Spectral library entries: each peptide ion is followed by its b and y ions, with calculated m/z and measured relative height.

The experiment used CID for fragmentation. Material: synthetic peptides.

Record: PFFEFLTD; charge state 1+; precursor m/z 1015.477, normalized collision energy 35
392.20 <4> [b3]
521.24 <24> [b4]
624.29 <3> [y5]
668.31 <48> [b5]
771.36 <5> [y6]
781.39 <100> [b6]
882.44 <76> [b7]
918.42 <3> [y7]

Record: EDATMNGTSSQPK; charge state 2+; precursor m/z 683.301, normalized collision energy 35
244.17 <40> [y2]
245.08 <5> [b2]
316.11 <6> [b3]
372.22 <12> [y3]
417.16 <8> [b4]
459.26 <19> [y4]
475.22 <2> [y9++]
525.75 <11> [y10++]
546.29 <34> [y5]
548.20 <14> [b5]
561.27 <16> [y11++]
618.78 <3> [y12++]
647.34 <23> [y6]
662.24 <18> [b6]
704.36 <65> [y7]
719.27 <2> [b7]
818.40 <100> [y8]
820.31 <9> [b8]
907.35 <4> [b9]
949.44 <46> [y9]
994.38 <5> [b10]
1050.49 <25> [y10]
1121.53 <9> [y11]
1122.44 <35> [b11]
1219.49 <1> [b12]

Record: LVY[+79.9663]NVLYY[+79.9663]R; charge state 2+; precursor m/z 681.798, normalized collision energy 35
213.16 <6> [b2]
397.19 <5> [y5++]
418.15 <54> [y2]
454.21 <5> [y6++]
456.19 <27> [b3]
570.23 <28> [b4]
575.72 <13> [y7++]
581.21 <90> [y3]
625.26 <71> [y8++]
669.30 <63> [b5]
694.30 <100> [y4]
782.38 <27> [b6]
793.36 <24> [y5]
907.41 <25> [y6]
945.45 <24> [b7]
1150.44 <47> [y7]
1188.48 <8> [b8]
1249.51 <3> [y8]

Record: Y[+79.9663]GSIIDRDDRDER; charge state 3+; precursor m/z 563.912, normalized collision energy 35
175.12 <9> [y1]
288.15 <20> [y4++]
301.06 <4> [b2]
304.16 <90> [y2]
345.66 <100> [y5++]
388.09 <10> [b3]
403.18 <3> [y6++]
419.19 <3> [y3]
443.20 <3> [b7++]
481.23 <24> [y7++]
501.17 <6> [b4]
538.74 <21> [y8++]
558.22 <30> [b9++]
595.28 <10> [y9++]
614.26 <5> [b5]
636.27 <4> [b10++]
651.82 <2> [y10++]
690.32 <2> [y5]
693.79 <96> [b11++]
695.34 <3> [y11++]
723.85 <2> [y12++]
729.29 <6> [b6]
758.31 <18> [b12++]
885.39 <2> [b7]
1000.41 <42> [b8]
1115.44 <4> [b9]

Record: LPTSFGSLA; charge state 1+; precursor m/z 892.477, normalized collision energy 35
312.19 <2> [b3]
399.22 <4> [b4]
494.26 <8> [y5]
546.29 <14> [b5]
581.29 <11> [y6]
603.31 <13> [b6]
682.34 <6> [y7]
690.35 <32> [b7]
779.39 <19> [y8]
803.43 <100> [b8]

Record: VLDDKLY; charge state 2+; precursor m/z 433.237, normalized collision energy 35
182.08 <5> [y1]
213.16 <30> [b2]
328.19 <3> [b3]
383.70 <3> [y6++]
423.26 <3> [y3]
538.29 <5> [y4]
571.31 <2> [b5]
653.31 <100> [y5]
684.39 <9> [b6]
766.40 <9> [y6]

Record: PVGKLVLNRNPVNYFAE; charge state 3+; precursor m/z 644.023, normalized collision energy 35
219.10 <6> [y2]
366.17 <3> [y3]
489.32 <1> [b9++]
529.23 <3> [y4]
546.34 <8> [b10++]
701.42 <10> [b13++]
774.91 <2> [y13++]
782.95 <37> [b14++]
839.39 <2> [y7]
856.49 <44> [b15++]
867.47 <4> [y15++]
892.00 <100> [b16++]

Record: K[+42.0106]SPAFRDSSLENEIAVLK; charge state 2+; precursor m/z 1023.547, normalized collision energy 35
355.20 <5> [b3]
359.27 <10> [y3]
426.23 <4> [b4]
430.30 <22> [y4]
543.39 <11> [y5]
558.32 <1> [y10++]
573.30 <6> [b5]
601.83 <3> [y11++]
630.81 <5> [b11++]
659.35 <4> [y12++]
672.43 <4> [y6]
687.84 <11> [b12++]
729.40 <13> [b6]
737.40 <13> [y13++]
752.36 <70> [b13++]
786.47 <32> [y7]
808.90 <37> [b14++]
844.43 <100> [b7]
846.45 <4> [y15++]
893.95 <20> [b16++]
894.98 <46> [y16++]
915.51 <12> [y8]
931.46 <17> [b8]
938.49 <11> [y17++]
950.49 <19> [b17++]
1028.60 <2> [y9]
1115.63 <8> [y10]
1131.58 <26> [b10]
1202.66 <26> [y11]
1260.62 <47> [b11]
1317.69 <8> [y12]
1374.66 <11> [b12]
1473.79 <6> [y13]
1503.71 <27> [b13]
1616.79 <27> [b14]
1620.86 <1> [y14]
1687.83 <22> [b15]
1691.90 <1> [y15]
1786.90 <33> [b16]
1788.95 <12> [y16]
1875.98 <2> [y17]
1899.98 <5> [b17]

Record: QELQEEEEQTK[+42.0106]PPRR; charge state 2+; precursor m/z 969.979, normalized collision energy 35
331.22 <4> [y2]
371.19 <8> [b3]
428.27 <6> [y3]
462.77 <7> [y7++]
499.25 <13> [b4]
525.33 <25> [y4]
527.29 <7> [y8++]
591.81 <11> [y9++]
628.29 <17> [b5]
656.34 <39> [y10++]
695.43 <13> [y5]
720.86 <2> [y11++]
756.35 <1> [b12++]
757.34 <7> [b6]
784.89 <5> [y12++]
796.48 <2> [y6]
804.87 <2> [b13++]
841.43 <100> [y13++]
882.92 <16> [b14++]
886.38 <8> [b7]
905.95 <25> [y14++]
924.54 <35> [y7]
1015.42 <6> [b8]
1053.58 <11> [y8]
1143.48 <2> [b9]
1182.62 <32> [y9]
1244.53 <2> [b10]
1311.67 <9> [y10]
1414.63 <4> [b11]
1764.84 <9> [b14]

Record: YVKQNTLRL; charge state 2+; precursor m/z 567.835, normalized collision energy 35
263.14 <5> [b2]
288.20 <3> [y2]
367.70 <2> [b6++]
391.23 <3> [b3]
401.29 <6> [y3]
436.77 <100> [y7++]
486.30 <14> [y8++]
502.33 <29> [y4]
519.29 <12> [b4]
616.38 <23> [y5]
633.34 <2> [b5]
734.38 <1> [b6]
744.44 <53> [y6]
847.47 <2> [b7]
872.53 <26> [y7]
971.60 <1> [y8]

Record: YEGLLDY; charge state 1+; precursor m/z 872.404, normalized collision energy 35
293.11 <13> [b2]
297.11 <3> [y2]
350.13 <29> [b3]
410.19 <7> [y3]
463.22 <32> [b4]
523.28 <4> [y4]
576.30 <48> [b5]
580.30 <16> [y5]
691.33 <100> [b6]
709.34 <2> [y6]